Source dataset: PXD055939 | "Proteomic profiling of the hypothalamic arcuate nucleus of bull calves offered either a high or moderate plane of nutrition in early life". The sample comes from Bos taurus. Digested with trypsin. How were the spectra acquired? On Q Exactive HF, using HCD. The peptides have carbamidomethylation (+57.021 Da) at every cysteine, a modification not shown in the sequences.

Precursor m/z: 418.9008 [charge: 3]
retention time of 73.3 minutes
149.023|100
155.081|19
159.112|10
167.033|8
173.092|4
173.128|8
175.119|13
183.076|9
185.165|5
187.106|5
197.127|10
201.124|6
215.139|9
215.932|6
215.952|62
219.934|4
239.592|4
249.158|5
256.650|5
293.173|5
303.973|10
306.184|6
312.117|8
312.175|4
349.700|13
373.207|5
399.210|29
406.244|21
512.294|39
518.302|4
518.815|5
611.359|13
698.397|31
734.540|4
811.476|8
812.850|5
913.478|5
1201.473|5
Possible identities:
1) EAEILSVLSHR picked at isotope +1, strong, 90%
2) ESVQIVSVTHR, very weak, 5%
Chemical formula: C54H92N16O18; Monoisotopic mass: 1252.6776 Da; Precursor neutral mass: 1253.681 Da (M+1 peak)
Labelled peaks for the leading candidate:
  175.12 y1
  312.18 y2
  399.21 y3
  512.29 y4
  256.65 y4^2+
  611.36 y5
  306.18 y5^2+
  698.40 y6
  349.70 y6^2+
  811.48 y7
  406.24 y7^2+
  518.30 y9-H2O^2+
  183.08 b2-H2O
  312.12 b3-H2O
  173.09 a2
  159.11 internal-SV-CO
  173.13 internal-LS-CO
  187.11 internal-SV
  201.12 internal-LS